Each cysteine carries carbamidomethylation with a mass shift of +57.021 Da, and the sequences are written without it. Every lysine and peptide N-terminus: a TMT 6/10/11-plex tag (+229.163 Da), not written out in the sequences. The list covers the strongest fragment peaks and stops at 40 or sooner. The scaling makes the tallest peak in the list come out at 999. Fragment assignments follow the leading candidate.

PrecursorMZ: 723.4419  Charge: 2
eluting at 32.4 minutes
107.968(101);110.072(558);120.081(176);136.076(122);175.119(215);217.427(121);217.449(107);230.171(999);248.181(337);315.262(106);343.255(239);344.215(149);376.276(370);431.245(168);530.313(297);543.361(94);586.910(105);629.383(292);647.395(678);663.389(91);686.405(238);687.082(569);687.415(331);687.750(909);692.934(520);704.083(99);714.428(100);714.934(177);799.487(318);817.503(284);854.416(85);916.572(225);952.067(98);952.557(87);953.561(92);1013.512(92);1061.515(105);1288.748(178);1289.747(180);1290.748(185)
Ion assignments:
- y1+, 376.276
- y4+, 647.395
- y6+, 817.503
- y7+, 916.572
- b1+, 344.215
- b2+, 431.245
- b3+, 530.313
- b4+, 629.383
- b5+, 686.405
- b6+, 799.487
- prec-H2O++, 714.428
- prec-NH3++, 714.934
- tag ion, 230.171
Peptide call: NSVVGLPSSK 0.99
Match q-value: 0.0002; Protein match: Histone-lysine N-methyltransferase 2D (Kmt2d, A0A0G2JVD6); Residues: 2705-2714; Protein's organism: Rattus norvegicus

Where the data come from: This one is from Rattus norvegicus. Sample conditions: material: adenohypophysis; multiplexed conditions: negative control and GnRH (gonadorelin) treated. The proteins had been digested by trypsin. Data were collected with HCD fragmentation on Q Exactive HF.